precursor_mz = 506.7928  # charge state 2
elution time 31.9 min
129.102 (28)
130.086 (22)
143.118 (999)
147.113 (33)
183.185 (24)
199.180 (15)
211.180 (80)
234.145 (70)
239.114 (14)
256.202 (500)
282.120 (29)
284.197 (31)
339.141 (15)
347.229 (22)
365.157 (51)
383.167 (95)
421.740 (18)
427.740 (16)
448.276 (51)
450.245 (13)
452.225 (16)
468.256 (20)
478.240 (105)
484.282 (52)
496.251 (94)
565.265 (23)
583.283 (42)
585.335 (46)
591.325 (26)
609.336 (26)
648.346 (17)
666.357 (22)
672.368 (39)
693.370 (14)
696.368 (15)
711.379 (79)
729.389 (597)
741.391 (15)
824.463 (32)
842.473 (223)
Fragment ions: y1 +K (147.11), y2 +S (234.15), y3 +I (347.23), y4 +T (448.28), y5 +H (585.34), y6 +S (672.37), y7 +G (729.39), y8 +I (842.47), y8^2 (421.74), b2 +(+57.02)-LI (284.20), b6 (666.36), y1-18 (129.10), y1-17 (130.09), y7-18 (711.38), y8-18 (824.46), b6-18 (648.35), a1 (143.12), a2 (256.20), internal HT (239.11), internal GSH (282.12), internal GSHT (383.17)
Rank 1: (+57.02)-LIGSHTISK
Confidence: 85%
Modifications: carbamidomethylation on the N-terminus
Molecular formula: C44H77N13O14
Mass error: -0.2 ppm
Intensity explained: 82%
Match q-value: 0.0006
Measured neutral mass: 1011.571 Da
Order not shown by the fragments: none

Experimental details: Peptides were produced with trypsin as the protease. Instrument used: Orbitrap Exploris 480. Fragmentation used: HCD.